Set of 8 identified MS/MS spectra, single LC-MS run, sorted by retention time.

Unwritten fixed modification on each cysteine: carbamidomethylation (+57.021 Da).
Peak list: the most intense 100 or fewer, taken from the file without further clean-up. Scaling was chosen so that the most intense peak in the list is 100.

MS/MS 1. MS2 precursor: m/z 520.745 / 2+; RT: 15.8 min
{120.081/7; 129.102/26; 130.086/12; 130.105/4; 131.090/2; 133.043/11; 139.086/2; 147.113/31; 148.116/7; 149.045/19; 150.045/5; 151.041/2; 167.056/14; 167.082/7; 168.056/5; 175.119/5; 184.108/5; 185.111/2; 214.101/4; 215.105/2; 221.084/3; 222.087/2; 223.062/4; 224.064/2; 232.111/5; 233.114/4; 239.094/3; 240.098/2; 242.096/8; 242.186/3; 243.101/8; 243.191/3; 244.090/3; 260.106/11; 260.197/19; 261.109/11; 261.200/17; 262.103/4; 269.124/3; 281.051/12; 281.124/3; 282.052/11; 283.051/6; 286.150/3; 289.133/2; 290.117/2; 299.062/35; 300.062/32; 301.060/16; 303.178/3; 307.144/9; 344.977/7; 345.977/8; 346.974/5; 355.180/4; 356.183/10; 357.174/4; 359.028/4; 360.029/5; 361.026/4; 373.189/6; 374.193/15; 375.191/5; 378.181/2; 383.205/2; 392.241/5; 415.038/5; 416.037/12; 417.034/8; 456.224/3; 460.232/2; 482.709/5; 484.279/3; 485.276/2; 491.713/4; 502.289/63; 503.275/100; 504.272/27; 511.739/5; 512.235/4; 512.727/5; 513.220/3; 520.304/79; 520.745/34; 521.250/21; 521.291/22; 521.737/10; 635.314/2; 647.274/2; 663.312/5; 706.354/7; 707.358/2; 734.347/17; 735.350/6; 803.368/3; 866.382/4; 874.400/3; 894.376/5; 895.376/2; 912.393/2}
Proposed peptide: ERETFACK
How sure: 99%
Molecular formula: C43H69N13O15S
Fragment annotation: F immonium 120.081 | y1-H2O 129.102 | y1-NH3 130.086 | y1-H2O M+1 130.105 | y1-NH3 M+1 131.090 | C(cam) immonium 133.043 | y1 147.113 | y1 M+1 148.116 | b2-NH3 269.124 | b2 286.150 | y2-H2O 289.133 | y2-NH3 290.117 | y2 307.144 | y3 378.181 | y7++ 456.224 | precursor-H2O++ 511.739 | precursor++ 520.745 | precursor++ M+1 521.250 | a5 635.314 | b5 663.312 | a6 706.354 | a6 M+1 707.358 | b6 734.347 | b6 M+1 735.350 | a7 866.382 | b7 894.376 | b7 M+1 895.376

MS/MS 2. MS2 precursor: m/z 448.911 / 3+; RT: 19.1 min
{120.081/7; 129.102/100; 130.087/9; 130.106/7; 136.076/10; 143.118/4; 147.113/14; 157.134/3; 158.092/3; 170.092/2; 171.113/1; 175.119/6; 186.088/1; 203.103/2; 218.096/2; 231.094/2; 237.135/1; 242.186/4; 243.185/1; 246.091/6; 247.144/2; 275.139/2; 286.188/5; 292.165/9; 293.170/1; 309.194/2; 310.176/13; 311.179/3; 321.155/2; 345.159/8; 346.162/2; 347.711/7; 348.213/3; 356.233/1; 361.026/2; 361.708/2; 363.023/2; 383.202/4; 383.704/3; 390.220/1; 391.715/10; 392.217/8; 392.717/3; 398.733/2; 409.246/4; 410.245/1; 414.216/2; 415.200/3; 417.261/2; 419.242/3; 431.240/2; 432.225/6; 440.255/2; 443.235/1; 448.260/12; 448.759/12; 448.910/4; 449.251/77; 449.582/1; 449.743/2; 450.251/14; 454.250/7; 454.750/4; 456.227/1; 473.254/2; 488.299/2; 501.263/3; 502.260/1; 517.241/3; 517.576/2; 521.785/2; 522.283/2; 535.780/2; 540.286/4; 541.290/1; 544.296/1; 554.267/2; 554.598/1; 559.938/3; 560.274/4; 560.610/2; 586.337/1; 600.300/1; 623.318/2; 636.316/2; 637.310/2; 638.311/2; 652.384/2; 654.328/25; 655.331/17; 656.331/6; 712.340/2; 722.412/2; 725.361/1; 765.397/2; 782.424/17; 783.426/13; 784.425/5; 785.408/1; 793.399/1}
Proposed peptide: FLRAPHGQYQK
How sure: 99%
Molecular formula: C62H93N19O15
Fragment annotation: F immonium 120.081 | y1-H2O 129.102 | y1-NH3 130.087 | y1-H2O M+1 130.106 | Y immonium 136.076 | y1 147.113 | y4-NH3++ 275.139 | b6++ 361.708 | b7++ 390.220 | b3 417.261 | precursor-NH3+++ 443.235 | precursor+++ 448.910 | b8++ 454.250 | b8++ M+1 454.750 | y8-NH3++ 456.227 | b4 488.299 | b9++ 535.780 | y5 623.318 | b6 722.412
Looks chimeric with: IKNMVYK (2+), giving b2 242.186 | y2 310.176 | b3 356.233 | y3 409.246 | y4 540.286 | b5 586.337 | y5 654.328 | y6 782.424

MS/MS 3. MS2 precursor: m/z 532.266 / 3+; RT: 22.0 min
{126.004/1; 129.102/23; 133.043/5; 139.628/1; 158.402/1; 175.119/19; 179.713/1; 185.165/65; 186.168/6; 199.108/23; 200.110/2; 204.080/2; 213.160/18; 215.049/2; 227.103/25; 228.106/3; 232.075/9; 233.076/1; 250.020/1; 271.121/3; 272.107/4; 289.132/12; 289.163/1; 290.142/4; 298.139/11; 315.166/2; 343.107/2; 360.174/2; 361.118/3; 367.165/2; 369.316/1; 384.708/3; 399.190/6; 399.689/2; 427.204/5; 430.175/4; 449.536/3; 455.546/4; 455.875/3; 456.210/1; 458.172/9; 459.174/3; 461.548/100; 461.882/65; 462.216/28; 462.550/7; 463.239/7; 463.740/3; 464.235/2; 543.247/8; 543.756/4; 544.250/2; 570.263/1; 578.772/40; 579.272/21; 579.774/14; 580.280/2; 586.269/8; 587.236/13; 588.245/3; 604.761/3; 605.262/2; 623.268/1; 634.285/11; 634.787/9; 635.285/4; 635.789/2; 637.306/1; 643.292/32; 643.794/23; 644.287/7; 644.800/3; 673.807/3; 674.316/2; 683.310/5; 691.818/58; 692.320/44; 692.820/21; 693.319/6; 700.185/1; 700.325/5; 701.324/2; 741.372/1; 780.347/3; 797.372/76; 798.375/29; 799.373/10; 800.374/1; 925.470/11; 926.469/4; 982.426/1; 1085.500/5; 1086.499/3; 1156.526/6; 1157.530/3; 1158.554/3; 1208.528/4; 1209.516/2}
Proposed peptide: IVPEACKPLCHDR
How sure: 99%
Molecular formula: C67H111N21O20S2
Fragment annotation: C(cam) immonium 133.043 | y1 175.119 | a2 185.165 | a2 M+1 186.168 | internal PE-CO 199.108 | internal PE-CO M+1 200.110 | internal AC-CO 204.080 | b2 213.160 | internal PE 227.103 | internal PE M+1 228.106 | internal AC 232.075 | internal AC M+1 233.076 | internal CK 289.132 | internal PEA 298.139 | internal EAC-H2O 343.107 | internal EAC 361.118 | y6++ 399.190 | y6++ M+1 399.689 | y3 427.204 | internal PEAC 458.172 | internal PEAC M+1 459.174 | y11+++ 461.548 | y11+++ M+1 461.882 | y11+++ M+2 462.216 | y11+++ M+3 462.550 | y7++ 463.239 | y7++ M+1 463.740 | y8++ 543.247 | y9-NH3++ 570.263 | y9++ 578.772 | y9++ M+1 579.272 | y9++ M+2 579.774 | y9++ M+3 580.280 | internal PEACK 586.269 | y4 587.236 | y4 M+1 588.245 | y10-H2O++ 634.285 | y10-H2O++ M+1 634.787 | y10-H2O++ M+2 635.285 | y10-H2O++ M+3 635.789 | y10++ 643.292 | y10++ M+1 643.794 | y11-NH3++ 683.310 | y11++ 691.818 | y11++ M+1 692.320 | y11++ M+2 692.820 | y11++ M+3 693.319 | y5 700.325 | y5 M+1 701.324 | y6-NH3 780.347 | y6 797.372 | y6 M+1 798.375 | y6 M+2 799.373 | y6 M+3 800.374 | y7 925.470 | y7 M+1 926.469 | y8 1085.500 | y8 M+1 1086.499 | y9 1156.526 | y9 M+1 1157.530

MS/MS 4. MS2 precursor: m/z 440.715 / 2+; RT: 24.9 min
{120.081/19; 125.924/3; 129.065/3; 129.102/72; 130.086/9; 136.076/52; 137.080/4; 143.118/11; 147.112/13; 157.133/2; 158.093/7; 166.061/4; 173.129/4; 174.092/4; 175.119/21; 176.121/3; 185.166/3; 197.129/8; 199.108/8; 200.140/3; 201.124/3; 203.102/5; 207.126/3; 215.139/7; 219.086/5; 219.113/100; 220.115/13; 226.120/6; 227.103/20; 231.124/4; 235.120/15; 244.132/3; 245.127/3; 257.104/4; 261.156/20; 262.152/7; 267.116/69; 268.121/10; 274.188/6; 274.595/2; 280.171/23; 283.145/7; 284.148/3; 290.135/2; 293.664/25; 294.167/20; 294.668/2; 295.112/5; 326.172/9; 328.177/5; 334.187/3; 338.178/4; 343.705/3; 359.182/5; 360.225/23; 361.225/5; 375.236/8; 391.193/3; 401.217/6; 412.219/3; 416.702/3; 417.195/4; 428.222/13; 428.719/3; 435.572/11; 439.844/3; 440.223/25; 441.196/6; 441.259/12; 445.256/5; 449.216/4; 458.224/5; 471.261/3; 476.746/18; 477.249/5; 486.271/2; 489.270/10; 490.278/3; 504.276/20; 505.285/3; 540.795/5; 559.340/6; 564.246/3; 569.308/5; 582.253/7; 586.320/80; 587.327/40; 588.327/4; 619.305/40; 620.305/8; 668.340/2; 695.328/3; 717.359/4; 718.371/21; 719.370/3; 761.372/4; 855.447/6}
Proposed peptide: YMPEVNK
How sure: 99%
Molecular formula: C39H61N9O12S
Fragment annotation: y1-H2O 129.102 | y1-NH3 130.086 | Y immonium 136.076 | Y immonium M+1 137.080 | y1 147.112 | y2-NH3 244.132 | y2 261.156 | a2 267.116 | a2 M+1 268.121 | y5++ 293.664 | b2 295.112 | internal PEV 326.172 | y6++ 359.182 | y3 360.225 | y3 M+1 361.225 | y4-H2O 471.261 | y4 489.270 | y4 M+1 490.278 | y5 586.320 | y5 M+1 587.327 | y5 M+2 588.327 | y6 717.359
Looks chimeric with: ELKPHVDELSR (3+), giving y1 175.119 | y2 262.152 | y3 375.236 | y4 504.276 | y5 619.305 | y6 718.371

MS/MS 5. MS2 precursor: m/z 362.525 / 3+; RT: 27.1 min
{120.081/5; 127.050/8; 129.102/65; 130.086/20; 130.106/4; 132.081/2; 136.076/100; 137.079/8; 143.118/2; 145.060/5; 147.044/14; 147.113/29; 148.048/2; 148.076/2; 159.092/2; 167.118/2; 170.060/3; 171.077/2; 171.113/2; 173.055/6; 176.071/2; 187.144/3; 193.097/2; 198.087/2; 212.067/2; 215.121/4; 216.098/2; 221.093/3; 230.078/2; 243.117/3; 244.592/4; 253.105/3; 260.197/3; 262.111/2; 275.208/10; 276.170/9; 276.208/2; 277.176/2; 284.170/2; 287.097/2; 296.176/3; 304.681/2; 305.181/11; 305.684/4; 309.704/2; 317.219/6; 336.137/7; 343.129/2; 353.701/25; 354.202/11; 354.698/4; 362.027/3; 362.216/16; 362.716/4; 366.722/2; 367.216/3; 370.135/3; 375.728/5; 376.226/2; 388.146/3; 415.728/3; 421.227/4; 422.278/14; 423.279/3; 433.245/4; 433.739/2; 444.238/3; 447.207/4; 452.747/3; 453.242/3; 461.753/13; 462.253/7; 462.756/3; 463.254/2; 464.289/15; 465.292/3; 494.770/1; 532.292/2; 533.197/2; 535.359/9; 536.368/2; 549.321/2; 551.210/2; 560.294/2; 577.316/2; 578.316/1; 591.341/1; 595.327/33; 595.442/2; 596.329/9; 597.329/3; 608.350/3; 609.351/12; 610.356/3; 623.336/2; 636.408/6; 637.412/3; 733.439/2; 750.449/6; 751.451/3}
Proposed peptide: YGDNTLFKK
How sure: 99%
Molecular formula: C50H76N12O15
Fragment annotation: F immonium 120.081 | y1-H2O 129.102 | y1-NH3 130.086 | y1-H2O M+1 130.106 | Y immonium 136.076 | Y immonium M+1 137.079 | internal GD-CO 145.060 | y1 147.113 | internal GD 173.055 | a2 193.097 | internal NT-H2O 198.087 | internal NT 216.098 | b2 221.093 | internal DN 230.078 | y2 275.208 | internal FK 276.170 | internal FK M+1 277.176 | internal GDN 287.097 | y5-H2O++ 309.704 | y6-H2O++ 366.722 | y6-NH3++ 367.216 | y6++ 375.728 | y6++ M+1 376.226 | internal GDNT 388.146 | y3 422.278 | y3 M+1 423.279 | y7++ 433.245 | y8-H2O++ 452.747 | y8-NH3++ 453.242 | y8++ 461.753 | y8++ M+1 462.253 | y8++ M+2 462.756 | y8++ M+3 463.254 | b5-H2O 533.197 | y4 535.359 | b5 551.210 | y5 636.408 | y5 M+1 637.412 | y6 750.449 | y6 M+1 751.451

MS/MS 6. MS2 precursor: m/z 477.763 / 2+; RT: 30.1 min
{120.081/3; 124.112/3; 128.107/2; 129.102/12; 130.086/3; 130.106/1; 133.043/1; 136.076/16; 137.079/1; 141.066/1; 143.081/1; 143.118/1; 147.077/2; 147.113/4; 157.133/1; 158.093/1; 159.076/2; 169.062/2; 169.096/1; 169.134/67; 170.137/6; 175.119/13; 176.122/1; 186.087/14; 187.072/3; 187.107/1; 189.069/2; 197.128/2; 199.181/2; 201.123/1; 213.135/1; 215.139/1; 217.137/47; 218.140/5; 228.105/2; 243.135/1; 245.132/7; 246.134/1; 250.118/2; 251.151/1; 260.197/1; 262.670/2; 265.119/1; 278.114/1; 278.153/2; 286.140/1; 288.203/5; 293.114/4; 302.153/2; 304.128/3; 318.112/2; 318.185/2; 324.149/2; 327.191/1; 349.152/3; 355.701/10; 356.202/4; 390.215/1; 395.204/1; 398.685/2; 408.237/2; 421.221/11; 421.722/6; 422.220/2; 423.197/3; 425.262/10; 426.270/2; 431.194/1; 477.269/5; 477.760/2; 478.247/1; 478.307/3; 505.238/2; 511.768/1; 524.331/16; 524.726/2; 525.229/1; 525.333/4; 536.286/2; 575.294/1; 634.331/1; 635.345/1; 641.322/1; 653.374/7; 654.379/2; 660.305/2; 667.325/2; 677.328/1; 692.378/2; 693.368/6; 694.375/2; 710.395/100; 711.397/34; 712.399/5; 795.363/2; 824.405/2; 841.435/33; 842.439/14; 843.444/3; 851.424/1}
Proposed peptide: LMGEVHLR
How sure: 99%
Molecular formula: C41H71N13O11S
Fragment annotation: y1-NH3 158.093 | internal GE-CO 159.076 | internal GE-H2O 169.062 | y1 175.119 | y1 M+1 176.122 | internal GE 187.072 | internal MG 189.069 | a2 217.137 | a2 M+1 218.140 | b2 245.132 | b2 M+1 246.134 | internal HL 251.151 | y4++ 262.670 | internal GEV 286.140 | y2 288.203 | b3 302.153 | internal MGE 318.112 | y5-H2O++ 318.185 | y5++ 327.191 | y6++ 355.701 | y6++ M+1 356.202 | y3-NH3 408.237 | y7++ 421.221 | y7++ M+1 421.722 | y7++ M+2 422.220 | internal GEVH 423.197 | y3 425.262 | b4 431.194 | precursor++ 477.760 | y4 524.331 | y4 M+1 525.333 | y5 653.374 | y5 M+1 654.379 | b6 667.325 | y6-H2O 692.378 | y6-NH3 693.368 | y6-NH3 M+1 694.375 | y6 710.395 | y6 M+1 711.397 | y6 M+2 712.399 | y7-NH3 824.405 | y7 841.435 | y7 M+1 842.439 | y7 M+2 843.444

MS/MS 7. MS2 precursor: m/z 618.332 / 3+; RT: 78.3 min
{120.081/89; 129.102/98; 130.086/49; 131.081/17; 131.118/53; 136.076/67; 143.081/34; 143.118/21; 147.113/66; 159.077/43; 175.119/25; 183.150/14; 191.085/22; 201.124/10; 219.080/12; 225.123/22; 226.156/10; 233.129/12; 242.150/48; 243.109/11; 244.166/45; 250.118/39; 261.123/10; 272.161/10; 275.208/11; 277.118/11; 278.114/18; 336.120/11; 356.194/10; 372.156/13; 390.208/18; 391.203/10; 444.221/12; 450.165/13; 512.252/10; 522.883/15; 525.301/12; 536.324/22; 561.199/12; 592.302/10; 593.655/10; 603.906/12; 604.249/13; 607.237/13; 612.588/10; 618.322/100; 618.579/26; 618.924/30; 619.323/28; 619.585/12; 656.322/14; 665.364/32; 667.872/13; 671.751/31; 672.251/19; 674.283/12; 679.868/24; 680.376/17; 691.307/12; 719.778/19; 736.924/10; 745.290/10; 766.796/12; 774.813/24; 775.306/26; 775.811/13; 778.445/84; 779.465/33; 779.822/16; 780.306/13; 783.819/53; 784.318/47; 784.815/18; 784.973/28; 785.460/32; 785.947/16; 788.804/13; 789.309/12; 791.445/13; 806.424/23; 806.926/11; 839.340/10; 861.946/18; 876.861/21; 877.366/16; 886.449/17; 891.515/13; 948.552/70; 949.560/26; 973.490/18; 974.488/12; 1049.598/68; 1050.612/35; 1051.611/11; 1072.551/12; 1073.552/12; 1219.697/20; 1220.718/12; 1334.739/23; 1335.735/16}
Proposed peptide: IQNYDGLTGILENFKK
How sure: 99%
Molecular formula: C84H133N21O26
Fragment annotation: F immonium 120.081 | y1-H2O 129.102 | y1-NH3 130.086 | Y immonium 136.076 | y1 147.113 | b2-NH3 225.123 | b2 242.150 | internal GLT 272.161 | y2 275.208 | internal YDG 336.120 | b3 356.194 | internal NYDG 450.165 | y9++ 525.301 | y4 536.324 | y5 665.364 | y12++ 667.872 | b6-NH3 674.283 | b6 691.307 | y6 778.445 | y14++ 806.424 | y14++ M+1 806.926 | y15-NH3++ 861.946 | y8 948.552 | y8 M+1 949.560 | y9 1049.598 | y11 1219.697 | y12 1334.739 | y12 M+1 1335.735

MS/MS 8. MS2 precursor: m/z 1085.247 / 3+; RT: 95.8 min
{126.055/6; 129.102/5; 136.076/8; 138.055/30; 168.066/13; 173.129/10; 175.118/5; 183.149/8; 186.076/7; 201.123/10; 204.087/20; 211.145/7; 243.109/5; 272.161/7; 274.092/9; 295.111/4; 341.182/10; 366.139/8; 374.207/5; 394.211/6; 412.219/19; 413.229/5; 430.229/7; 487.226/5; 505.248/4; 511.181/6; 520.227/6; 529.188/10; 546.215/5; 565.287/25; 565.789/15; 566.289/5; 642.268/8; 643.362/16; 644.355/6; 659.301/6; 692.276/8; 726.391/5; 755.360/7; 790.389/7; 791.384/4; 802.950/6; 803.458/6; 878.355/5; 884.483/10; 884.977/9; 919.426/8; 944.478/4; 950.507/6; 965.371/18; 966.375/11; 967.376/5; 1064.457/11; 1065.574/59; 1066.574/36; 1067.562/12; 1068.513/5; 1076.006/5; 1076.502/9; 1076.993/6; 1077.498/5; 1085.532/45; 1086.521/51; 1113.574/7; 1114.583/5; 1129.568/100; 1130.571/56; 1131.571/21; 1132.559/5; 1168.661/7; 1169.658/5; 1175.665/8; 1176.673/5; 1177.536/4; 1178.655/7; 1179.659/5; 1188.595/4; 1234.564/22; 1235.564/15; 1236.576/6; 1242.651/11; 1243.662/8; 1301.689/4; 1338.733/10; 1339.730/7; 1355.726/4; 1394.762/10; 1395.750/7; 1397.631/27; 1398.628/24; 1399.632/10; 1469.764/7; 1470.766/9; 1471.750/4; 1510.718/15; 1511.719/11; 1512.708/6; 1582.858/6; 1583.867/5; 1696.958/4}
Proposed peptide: SIASAPALIKSEPEPIYMLIPLEM(+15.99)PSANVR
How sure: 99%
Molecular formula: C146H241N35O44S2
Fragment annotation: Y immonium 136.076 | a2 173.129 | y1 175.118 | b2 201.123 | b3 272.161 | b4-H2O 341.182 | internal PIY 374.207 | b5-H2O 412.219 | b5 430.229 | internal PLEM(+15.99) 487.226 | internal PIYM 505.248 | y10++ 565.287 | y10++ M+1 565.789 | y10++ M+2 566.289 | y6 643.362 | y7-CH4SO 726.391 | y7 790.389 | b16++ 802.950 | b16++ M+1 803.458 | b17++ 884.483 | b17++ M+1 884.977 | y8 919.426 | y10-CH4SO 1065.574 | y10-CH4SO M+1 1066.574 | y10 1129.568 | y10 M+1 1130.571 | y10 M+2 1131.571 | b12 1168.661 | b12 M+1 1169.658 | y11-CH4SO 1178.655 | y11-CH4SO M+1 1179.659 | y11 1242.651 | y11 M+1 1243.662 | y12 1355.726 | b14 1394.762 | y13-NH3 1469.764 | y13-NH3 M+1 1470.766
Looks chimeric with: QNSTDIIYGLVSWGDQCGR (2+), giving b2 243.109 | y4 520.227 | b5 546.215 | b6 659.301 | y6 692.276 | y7 878.355 | y9 1064.457 | y10 1177.536 | y11 1234.564 | y12 1397.631 | y13 1510.718

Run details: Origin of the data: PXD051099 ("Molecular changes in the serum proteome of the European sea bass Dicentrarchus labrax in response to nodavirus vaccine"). The biological source of the sample is Dicentrarchus labrax. The study characterises the serum proteome of European sea bass by shotgun proteomics and compares serum from fish vaccinated against red-spotted grouper nervous necrosis nodavirus (RGNNV) with serum from unvaccinated fish. Sample details: material: blood serum. Digestion enzyme: trypsin. Data acquired on Orbitrap Exploris 480.